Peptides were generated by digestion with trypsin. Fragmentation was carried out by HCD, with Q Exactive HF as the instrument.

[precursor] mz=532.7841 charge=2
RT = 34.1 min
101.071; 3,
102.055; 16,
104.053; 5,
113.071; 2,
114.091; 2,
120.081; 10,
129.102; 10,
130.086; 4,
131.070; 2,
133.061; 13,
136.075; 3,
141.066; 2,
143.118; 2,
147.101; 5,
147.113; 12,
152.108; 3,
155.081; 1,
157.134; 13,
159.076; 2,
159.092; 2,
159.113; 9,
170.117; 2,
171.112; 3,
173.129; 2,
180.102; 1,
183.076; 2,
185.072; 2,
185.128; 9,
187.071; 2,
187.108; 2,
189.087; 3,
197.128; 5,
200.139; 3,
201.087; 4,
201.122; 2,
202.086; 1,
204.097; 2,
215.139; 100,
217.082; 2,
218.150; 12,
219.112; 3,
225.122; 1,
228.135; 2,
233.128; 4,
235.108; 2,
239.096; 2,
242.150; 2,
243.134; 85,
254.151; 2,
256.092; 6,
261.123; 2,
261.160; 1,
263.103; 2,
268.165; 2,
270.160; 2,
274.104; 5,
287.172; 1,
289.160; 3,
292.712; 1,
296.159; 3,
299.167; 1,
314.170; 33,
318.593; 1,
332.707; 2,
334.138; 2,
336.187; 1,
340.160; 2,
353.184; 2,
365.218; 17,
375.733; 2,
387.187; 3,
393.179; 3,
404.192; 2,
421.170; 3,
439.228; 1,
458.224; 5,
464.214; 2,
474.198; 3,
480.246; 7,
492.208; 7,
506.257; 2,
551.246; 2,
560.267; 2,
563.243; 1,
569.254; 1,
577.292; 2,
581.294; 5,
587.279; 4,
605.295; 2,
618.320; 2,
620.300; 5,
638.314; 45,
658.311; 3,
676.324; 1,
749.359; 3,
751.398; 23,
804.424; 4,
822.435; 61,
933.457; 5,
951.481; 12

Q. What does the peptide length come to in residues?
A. 10 residues in total.

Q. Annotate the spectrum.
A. 147.113: y1 +K, 218.150: y2 +A, 365.218: y3 +F, 480.246: y4 +D, 581.294: y5 +T, 638.314: y6 +G, 751.398: y7 +L, 822.435: y8 +A, 951.481: y9 +E, 243.134: b2 +LE, 314.170: b3 +A, 129.102: y1-H2O, 130.086: y1-NH3, 200.139: y2-H2O, 201.122: y2-NH3, 620.300: y6-H2O, 804.424: y8-H2O, 225.122: b2-H2O, 296.159: b3-H2O, 215.139: a2, 141.066: internal GT-H2O, 143.118: internal LG-CO, 159.076: internal GT, 171.112: internal LG, 183.076: internal EA-H2O, 189.087: internal TD-CO, 201.087: internal EA, 217.082: internal TD, 219.112: internal FA, 235.108: internal DF-CO, 242.150: internal ALG, 256.092: internal GTD-H2O, 263.103: internal DF, 274.104: internal GTD, 334.138: internal DFA, 387.187: internal LGTD, 421.170: internal GTDF, 102.055: immonium E, 120.081: immonium F

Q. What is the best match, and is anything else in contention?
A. LEALGTDFAK [confident]
Probable co-eluting peptide: IAMMTLDGGR/2 at m/z 532.76, with 185.128: b2, 289.160: y3, 404.192: y4, 618.320: y6, 749.359: y7